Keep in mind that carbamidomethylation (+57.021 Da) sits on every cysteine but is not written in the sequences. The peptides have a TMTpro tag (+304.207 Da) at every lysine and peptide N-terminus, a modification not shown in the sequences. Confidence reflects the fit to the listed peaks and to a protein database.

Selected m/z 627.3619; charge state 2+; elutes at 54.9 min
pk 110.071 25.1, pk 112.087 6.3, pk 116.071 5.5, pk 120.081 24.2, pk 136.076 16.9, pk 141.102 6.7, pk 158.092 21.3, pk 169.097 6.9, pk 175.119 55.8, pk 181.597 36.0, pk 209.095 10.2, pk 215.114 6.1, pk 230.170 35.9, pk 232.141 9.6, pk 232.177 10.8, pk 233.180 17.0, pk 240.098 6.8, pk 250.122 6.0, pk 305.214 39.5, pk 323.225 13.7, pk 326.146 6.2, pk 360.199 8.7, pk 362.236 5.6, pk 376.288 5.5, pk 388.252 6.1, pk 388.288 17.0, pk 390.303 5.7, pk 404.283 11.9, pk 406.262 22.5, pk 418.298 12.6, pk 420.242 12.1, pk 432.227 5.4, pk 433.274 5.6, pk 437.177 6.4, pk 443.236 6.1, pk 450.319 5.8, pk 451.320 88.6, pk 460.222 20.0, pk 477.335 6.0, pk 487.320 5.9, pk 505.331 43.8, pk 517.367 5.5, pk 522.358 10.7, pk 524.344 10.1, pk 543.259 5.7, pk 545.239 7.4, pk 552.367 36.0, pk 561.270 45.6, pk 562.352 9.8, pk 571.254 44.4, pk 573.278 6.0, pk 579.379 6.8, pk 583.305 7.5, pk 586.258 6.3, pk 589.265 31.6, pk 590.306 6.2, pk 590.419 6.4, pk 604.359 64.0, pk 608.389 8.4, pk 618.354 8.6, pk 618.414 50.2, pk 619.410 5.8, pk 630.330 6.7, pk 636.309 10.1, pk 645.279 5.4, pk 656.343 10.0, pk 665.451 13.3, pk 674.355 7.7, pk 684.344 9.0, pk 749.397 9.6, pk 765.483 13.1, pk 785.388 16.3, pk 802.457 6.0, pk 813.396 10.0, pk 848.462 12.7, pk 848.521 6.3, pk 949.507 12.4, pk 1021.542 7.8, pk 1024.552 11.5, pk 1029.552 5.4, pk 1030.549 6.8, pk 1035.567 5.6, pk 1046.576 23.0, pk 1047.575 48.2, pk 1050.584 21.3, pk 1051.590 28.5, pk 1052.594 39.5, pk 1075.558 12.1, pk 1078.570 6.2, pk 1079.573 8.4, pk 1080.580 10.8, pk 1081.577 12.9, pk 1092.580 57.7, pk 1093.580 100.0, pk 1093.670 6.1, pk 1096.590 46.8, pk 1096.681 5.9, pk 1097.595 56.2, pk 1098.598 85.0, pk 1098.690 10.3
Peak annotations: 175.119 = y1, 232.141 = y2, 360.199 = y3, 636.309 = y5, 749.397 = y6, 848.462 = y7, 406.262 = b1, 505.331 = b2, 618.414 = b3, 765.483 = b4, 158.092 = y1-NH3, 215.114 = y2-NH3, 487.320 = b2-H2O, 477.335 = a2, 590.419 = a3, 618.354 = p-H2O(2+), 112.087 = Imm-R-NH3, 120.081 = Imm-F, 305.214 = tag ion
Sequence: TVIFT(fo)QGR
ID confidence: 90%
Calculated mass: 1252.7100 Da; Share of listed intensity explained: 20%; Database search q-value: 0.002; Protein match: Adenosine kinase (Adk, P55264); Stretches of unproven order: none

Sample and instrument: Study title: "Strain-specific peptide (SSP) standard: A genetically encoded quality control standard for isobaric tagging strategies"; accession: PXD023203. The material is from Mus musculus. Experimental condition: material: liver; mixed channels: liver from 8 mouse strains (129S1/SvImJ, A/J, C57BL/6J, CAST/EiJ, NOD/ShiLtJ, NZO/HlLtJ, PWK/PhJ, WSB/EiJ). The protease here was trypsin. For these measurements the instrument was Orbitrap Eclipse and fragmentation was done by HCD.